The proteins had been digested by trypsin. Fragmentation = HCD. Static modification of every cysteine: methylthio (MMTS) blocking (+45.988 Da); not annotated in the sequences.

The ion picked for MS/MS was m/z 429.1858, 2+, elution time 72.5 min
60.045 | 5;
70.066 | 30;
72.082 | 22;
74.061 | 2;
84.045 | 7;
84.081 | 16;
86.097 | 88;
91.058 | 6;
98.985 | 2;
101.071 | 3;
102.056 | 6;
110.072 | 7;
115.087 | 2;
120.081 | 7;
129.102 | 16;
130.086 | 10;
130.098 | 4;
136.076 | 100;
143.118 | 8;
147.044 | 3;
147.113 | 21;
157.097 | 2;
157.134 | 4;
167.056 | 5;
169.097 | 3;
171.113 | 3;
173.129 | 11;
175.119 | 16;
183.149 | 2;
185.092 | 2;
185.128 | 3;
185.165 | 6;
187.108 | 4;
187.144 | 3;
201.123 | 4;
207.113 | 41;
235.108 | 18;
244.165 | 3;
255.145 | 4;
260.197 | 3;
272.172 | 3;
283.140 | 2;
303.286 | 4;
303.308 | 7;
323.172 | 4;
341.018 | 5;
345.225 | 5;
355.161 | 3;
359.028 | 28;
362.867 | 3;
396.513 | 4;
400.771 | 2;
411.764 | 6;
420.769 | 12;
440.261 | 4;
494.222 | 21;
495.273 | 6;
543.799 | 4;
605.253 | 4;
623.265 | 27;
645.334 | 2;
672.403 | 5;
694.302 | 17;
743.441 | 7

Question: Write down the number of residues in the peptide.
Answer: 7 residues long.

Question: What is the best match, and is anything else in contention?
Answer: YAECGLR
ID confidence: 99%

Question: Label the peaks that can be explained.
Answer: 136.08 is imm Y, 86.10 is imm L/I, 207.11 is a2, 623.27 is y5, 494.22 is y4, 235.11 is b2, 694.30 is y6, 175.12 is y1, 143.12 is GL-CO internal, 84.05 is imm E-H2O, 102.06 is imm E, 345.23 is y3, 605.25 is y5-H2O, 171.11 is GL internal

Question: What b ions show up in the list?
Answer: b2.

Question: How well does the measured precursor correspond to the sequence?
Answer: The computed m/z is 429.1858; the error is therefore -0.1 ppm.

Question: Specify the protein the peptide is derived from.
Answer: Phospholipid hydroperoxide glutathione peroxidase GPX4 (Gpx4, O70325), residues 90 to 96.